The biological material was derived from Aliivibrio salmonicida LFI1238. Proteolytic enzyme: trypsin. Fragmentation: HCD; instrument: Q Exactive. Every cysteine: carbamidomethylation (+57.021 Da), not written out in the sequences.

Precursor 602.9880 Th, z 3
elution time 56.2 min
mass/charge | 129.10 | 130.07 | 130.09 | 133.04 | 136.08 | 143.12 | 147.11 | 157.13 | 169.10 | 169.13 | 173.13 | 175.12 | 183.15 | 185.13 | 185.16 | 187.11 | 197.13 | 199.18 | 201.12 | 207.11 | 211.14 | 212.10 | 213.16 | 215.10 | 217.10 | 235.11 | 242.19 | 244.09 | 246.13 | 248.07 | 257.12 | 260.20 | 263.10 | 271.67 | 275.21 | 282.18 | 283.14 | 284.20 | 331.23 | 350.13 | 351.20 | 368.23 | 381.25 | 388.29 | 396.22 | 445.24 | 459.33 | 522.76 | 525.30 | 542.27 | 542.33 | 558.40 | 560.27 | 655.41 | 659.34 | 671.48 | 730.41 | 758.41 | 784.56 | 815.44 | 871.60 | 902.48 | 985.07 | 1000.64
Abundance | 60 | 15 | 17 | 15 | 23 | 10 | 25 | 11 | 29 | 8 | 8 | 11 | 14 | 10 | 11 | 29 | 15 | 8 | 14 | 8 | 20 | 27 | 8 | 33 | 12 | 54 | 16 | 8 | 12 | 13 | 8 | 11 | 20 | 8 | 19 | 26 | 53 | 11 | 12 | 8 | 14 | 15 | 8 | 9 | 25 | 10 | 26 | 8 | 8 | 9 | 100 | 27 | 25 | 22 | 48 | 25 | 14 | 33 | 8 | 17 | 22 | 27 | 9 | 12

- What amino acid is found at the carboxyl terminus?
  K, lysine.

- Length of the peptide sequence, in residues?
  Length: 16 residues.

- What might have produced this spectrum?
  VPLAYDVFSCLPNAIK (confidence 99%)

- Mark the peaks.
  y5: 542.33
y1-H2O: 129.10
internal-PNA: 283.14
b6: 659.34
b7: 758.41
y8: 902.48
internal-PLA: 282.18
internal-PLAYD: 560.27
internal-LPNA: 396.22
y1: 147.11
Imm-Y: 136.08
y6: 655.41
y7: 815.44
y1-NH3: 130.09
y2-H2O: 242.19
b2: 197.13
Imm-C(cam): 133.04
a7: 730.41
y3: 331.23
y2: 260.20
internal-PLAY: 445.24
b4: 381.25
y5-NH3: 525.30
a2: 169.13
internal-AYD: 350.13
y5++: 271.67

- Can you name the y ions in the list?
  y1, y2, y3, y5, y6, y7 and y8.